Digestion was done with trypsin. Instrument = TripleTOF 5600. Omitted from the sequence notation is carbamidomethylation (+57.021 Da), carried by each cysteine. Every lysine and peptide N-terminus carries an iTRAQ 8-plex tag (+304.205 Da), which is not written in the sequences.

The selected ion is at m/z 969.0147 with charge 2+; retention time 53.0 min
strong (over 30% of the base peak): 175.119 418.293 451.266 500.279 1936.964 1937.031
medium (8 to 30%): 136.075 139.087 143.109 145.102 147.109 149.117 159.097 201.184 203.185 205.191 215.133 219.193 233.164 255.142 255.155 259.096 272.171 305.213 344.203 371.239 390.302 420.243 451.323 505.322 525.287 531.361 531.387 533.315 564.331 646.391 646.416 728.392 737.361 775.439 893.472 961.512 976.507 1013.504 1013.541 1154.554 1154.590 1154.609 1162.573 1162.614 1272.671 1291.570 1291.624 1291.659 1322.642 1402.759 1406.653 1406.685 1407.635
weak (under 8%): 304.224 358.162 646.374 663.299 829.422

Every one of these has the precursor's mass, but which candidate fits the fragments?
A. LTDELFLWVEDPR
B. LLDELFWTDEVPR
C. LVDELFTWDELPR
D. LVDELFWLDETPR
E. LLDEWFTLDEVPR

The answer is E. Count the b and y ions that match: 3 for A, 11 for B, 3 for C, 3 for D and 14 for E.

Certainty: 0.99
Interpreted peaks:
mz,ion
1937.03,prec
500.28,y4
418.29,b1
175.12,y1
272.17,y2
1291.62,y10
371.24,y3
775.44,b4
255.14,y2-NH3
646.42,b3
305.21,whole tag
1162.57,y9
531.39,b2
390.30,a1
976.51,y8
1406.65,y11
728.39,y6
961.51,b5
358.16,int. LDE